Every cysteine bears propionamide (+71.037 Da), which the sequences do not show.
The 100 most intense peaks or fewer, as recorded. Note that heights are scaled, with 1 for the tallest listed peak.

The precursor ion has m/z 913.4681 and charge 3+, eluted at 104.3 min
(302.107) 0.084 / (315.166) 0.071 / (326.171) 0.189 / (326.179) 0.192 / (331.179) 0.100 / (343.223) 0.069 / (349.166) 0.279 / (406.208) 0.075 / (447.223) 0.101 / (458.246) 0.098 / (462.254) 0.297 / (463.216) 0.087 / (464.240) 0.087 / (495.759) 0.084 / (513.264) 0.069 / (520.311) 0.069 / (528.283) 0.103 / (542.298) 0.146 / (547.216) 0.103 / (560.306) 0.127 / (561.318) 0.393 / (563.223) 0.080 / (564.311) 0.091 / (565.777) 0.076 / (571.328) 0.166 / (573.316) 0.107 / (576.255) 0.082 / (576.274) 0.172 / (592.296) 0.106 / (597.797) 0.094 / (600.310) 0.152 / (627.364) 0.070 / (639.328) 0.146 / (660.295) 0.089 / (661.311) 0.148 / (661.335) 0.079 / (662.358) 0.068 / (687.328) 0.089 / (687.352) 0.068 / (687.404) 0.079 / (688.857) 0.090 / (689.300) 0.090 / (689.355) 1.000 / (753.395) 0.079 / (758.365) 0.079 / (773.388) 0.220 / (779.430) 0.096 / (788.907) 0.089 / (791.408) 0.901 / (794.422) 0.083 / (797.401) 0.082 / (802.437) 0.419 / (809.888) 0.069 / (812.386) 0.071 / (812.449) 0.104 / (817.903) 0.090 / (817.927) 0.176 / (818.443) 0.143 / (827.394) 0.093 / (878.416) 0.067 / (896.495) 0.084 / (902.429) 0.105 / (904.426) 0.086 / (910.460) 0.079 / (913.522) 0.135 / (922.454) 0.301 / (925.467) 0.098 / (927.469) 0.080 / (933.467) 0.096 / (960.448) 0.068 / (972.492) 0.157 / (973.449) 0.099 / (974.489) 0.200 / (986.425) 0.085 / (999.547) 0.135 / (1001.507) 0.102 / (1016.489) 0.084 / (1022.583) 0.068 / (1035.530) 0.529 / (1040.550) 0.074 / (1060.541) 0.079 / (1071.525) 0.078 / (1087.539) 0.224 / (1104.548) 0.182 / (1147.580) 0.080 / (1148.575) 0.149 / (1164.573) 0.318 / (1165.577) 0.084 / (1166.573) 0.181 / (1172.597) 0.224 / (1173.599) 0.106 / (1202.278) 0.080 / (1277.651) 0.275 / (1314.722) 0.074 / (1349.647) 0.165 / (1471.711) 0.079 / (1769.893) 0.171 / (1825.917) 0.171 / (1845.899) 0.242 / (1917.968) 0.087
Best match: FLDALELSQSPM[Oxidation]LLELMTEVLCR 99%
PTMs: oxidation on M12 | Precursor error: +3.1 ppm | Share of listed intensity explained: 45% | Bond coverage: 14 of 22 | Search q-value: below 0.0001 | Protein match: DNA-dependent protein kinase catalytic subunit (PRKDC, P78527) | Residues: 1746-1768 | Taxon: Homo sapiens | Stretches of unproven order: F1-A4, Q9-S10, P11-L13, T18-E19, C22-R23
Peak identities: y2 (349.166), b4 (447.223), y3 (462.254), b5-H2O (542.298), b5 (560.306), y4 (561.318), int PM[Oxidation]LLE (600.310), y10^2+ (639.328), y11-NH3^2+ (687.352), b6 (689.355), y6-H2O (773.388), y6 (791.408), b7 (802.437), y13^2+ (817.927), y7-H2O (904.426), y7 (922.454), y15^2+ (925.467), y8 (1035.530), b10-NH3 (1087.539), b10 (1104.548), y9 (1164.573), y9 iso1 (1165.577), y10 (1277.651)

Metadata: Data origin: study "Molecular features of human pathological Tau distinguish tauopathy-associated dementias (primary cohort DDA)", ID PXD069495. The sample comes from Homo sapiens. The sample: material: cerebral cortex; clinical group: Alzheimer disease; extract: sarkosyl-insoluble fraction. Digestion: trypsin. Acquisition instrument: timsTOF Pro.